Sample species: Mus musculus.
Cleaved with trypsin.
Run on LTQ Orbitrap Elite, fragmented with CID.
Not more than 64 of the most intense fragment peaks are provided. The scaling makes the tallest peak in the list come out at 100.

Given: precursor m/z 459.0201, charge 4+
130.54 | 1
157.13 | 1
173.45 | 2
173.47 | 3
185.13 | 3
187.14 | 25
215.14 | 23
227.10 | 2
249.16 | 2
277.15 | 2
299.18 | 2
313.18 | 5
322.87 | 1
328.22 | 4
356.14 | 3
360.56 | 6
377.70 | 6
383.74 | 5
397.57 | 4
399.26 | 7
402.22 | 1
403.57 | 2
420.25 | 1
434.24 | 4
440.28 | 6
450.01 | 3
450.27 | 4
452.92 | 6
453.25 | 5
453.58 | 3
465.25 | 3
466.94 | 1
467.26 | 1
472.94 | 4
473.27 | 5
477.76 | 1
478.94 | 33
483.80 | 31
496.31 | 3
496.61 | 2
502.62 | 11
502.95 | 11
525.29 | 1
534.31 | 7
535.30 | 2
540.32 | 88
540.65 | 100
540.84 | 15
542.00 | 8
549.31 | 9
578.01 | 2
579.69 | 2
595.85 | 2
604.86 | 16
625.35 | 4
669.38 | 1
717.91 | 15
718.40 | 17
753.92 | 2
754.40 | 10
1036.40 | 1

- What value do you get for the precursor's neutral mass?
  1832.051 Da [(m/z − 1.00728) × 4].

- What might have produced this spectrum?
  TLIAPEELSLVHNLRK, probability 99%

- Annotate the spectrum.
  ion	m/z
int IA-28	157.13
int IA	185.13
a2	187.14
b2	215.14
int PE	227.10
y8(3+)	322.87
b3	328.22
int PEE	356.14
y9(3+)	360.56
y6(2+)	383.74
b4	399.26
y10(3+)	403.57
y7(2+)	440.28
y12(3+)	478.94
y8(2+)	483.80
b5	496.31
y13(3+)	502.62
y13(3+) iso1	502.95
y14(3+)	540.32
y14(3+) iso1	540.65
y15(3+)	578.01
y10-18(2+)	595.85
y10(2+)	604.86
b6	625.35
y11(2+)	669.38
y12(2+)	717.91
y12(2+) iso1	718.40
b7	754.40

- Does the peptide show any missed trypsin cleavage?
  Count: 1. Location: after R15.

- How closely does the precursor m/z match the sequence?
  m/z (calc) = 459.0203; error = -0.4 ppm.

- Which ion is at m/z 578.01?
  Ion: y15(3+). m/z: 578.01. Corresponds to the last 15 residues (LIAPEELSLVHNLRK), charge 3+.